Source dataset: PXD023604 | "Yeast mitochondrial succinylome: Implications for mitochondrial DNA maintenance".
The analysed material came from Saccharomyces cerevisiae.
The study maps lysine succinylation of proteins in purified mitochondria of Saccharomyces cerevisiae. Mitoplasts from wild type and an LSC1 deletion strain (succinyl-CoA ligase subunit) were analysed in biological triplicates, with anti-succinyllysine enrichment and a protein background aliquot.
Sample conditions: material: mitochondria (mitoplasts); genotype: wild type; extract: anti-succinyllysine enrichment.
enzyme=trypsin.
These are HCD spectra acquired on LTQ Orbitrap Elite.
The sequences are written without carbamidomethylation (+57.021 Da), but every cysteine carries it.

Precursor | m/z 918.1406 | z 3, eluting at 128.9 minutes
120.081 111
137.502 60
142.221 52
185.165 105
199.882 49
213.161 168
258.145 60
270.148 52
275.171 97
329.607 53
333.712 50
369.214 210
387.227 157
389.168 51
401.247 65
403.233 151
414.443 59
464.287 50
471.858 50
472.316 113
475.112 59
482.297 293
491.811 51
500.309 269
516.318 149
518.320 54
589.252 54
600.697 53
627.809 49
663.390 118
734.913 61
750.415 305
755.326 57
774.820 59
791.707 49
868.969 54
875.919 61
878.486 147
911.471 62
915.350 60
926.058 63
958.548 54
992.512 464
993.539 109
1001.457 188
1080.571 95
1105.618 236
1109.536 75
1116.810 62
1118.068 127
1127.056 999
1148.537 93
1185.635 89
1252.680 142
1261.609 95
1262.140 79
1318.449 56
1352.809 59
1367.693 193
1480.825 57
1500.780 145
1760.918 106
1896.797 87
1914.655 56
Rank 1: IVSSLPGSTDK(succ)SLDFLNQSFIQQK
Est. probability: 90%
Formula: C122H194N30O42; Intensity explained: 67%; Bond coverage: 13 of 23; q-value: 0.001; From protein: Cytochrome b-c1 complex subunit 1, mitochondrial (COR1, P07256); Residues: 105-128; Organism: Saccharomyces cerevisiae; Observed mass: 2751.400 Da
Marked peaks: 275.171: y2; 403.233: y3; 516.318: y4; 663.390: y5; 750.415: y6; 878.486: y7; 992.512: y8; 1105.618: y9; 1252.680: y10; 1367.693: y11; 1127.056: y19++; 213.161: b2; 387.227: b4; 500.309: b5; 1500.780: b14; 1760.918: b16; 258.145: y2-NH3; 1118.068: y19-H2O++; 1261.609: y22-H2O++; 1262.140: y22-NH3++; 369.214: b4-H2O; 482.297: b5-H2O; 627.809: b12-H2O++; 185.165: a2; 472.316: a5; 120.081: imm F